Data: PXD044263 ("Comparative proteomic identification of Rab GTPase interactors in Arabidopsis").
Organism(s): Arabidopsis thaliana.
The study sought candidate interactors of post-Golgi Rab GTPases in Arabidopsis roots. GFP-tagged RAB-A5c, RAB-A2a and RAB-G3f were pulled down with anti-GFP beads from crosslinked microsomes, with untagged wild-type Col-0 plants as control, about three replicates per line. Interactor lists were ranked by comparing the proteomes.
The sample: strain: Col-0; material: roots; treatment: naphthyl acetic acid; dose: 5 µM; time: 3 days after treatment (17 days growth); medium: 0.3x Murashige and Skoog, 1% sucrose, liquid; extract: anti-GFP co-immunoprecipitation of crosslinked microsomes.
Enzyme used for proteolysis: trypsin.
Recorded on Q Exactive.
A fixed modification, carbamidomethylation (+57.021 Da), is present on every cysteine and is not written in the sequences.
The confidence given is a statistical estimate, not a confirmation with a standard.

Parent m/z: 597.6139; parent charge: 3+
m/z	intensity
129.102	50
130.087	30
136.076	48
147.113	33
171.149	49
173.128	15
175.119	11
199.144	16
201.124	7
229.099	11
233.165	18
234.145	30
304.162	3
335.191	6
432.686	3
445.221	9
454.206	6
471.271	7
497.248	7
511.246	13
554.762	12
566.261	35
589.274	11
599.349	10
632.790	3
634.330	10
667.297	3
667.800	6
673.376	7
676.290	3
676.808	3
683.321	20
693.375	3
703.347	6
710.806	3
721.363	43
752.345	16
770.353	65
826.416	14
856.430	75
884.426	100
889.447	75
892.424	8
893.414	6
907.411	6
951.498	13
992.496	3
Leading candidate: TRVNYSYHSSSSSTSK [0.99]
Modified residues: none
Molecular formula: C74H115N23O29
Calculated monoisotopic mass: 1789.8231 Da
Precursor mass error: -1.8 ppm
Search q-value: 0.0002
Ion assignments: 129.102 -> y1-18, 130.087 -> y1-17, 136.076 -> imm(Y), 147.113 -> y1, 234.145 -> y2, 335.191 -> y3, 454.206 -> y9^2+, 471.271 -> b4, 511.246 -> b8^2+, 554.762 -> b9^2+, 589.274 -> b10-18^2+, 632.790 -> b11-18^2+, 634.330 -> b5, 683.321 -> y7, 703.347 -> b6-18, 721.363 -> b6, 752.345 -> y8-18, 770.353 -> y8, 856.430 -> a7, 884.426 -> b7, 907.411 -> y9